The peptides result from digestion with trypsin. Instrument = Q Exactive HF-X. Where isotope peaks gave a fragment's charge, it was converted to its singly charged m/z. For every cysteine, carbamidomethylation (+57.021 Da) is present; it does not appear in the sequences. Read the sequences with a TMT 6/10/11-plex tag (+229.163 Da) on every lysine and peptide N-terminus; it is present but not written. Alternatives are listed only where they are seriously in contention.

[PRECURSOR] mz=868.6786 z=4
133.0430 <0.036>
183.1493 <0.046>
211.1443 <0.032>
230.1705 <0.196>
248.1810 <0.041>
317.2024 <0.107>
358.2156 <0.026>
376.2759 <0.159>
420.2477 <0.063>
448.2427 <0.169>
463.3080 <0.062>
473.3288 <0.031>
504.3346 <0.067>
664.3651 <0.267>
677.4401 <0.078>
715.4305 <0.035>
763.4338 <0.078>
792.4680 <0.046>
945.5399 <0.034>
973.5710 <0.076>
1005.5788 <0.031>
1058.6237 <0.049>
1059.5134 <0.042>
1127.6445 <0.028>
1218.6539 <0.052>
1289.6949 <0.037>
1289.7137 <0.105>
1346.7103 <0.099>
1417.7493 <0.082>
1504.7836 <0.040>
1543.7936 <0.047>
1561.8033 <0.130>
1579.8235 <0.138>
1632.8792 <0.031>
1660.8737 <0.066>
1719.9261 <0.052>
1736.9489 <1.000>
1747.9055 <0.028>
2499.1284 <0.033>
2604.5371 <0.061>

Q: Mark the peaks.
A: [(376.2759, "y1 +K"), (504.3346, "y2 +Q"), (664.3651, "y3 +C"), (763.4338, "y4 +V"), (973.5710, "y6 +PL"), (715.4305, "b4"), (358.2156, "b4^2"), (945.5399, "b6 +VM"), (1058.6237, "b7 +I"), (1218.6539, "b8 +C"), (1289.6949, "b9 +A"), (1346.7103, "b10 +G"), (1417.7493, "b11 +A"), (1504.7836, "b12 +S"), (1561.8033, "b13 +G"), (1660.8737, "b14 +V"), (1747.9055, "b15 +S"), (2499.1284, "b23"), (1543.7936, "b13-H2O"), (1632.8792, "a14"), (133.0430, "Imm-C(cam)"), (230.1705, "cleaved tag")]

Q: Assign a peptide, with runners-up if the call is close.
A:
  RITDVMICAGASGVSSCMGDSGGPLVCQK - high

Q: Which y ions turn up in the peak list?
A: y1, y2, y3, y4 and y6.

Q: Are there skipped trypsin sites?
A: 1, located after R1.

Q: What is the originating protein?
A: Chymotrypsinogen B2 (CTRB2, Q6GPI1), residues 193 to 221 (other genes whose proteins hold it: 1).

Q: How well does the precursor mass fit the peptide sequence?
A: From the calculated m/z, 868.6786, an error of 0.0 ppm follows.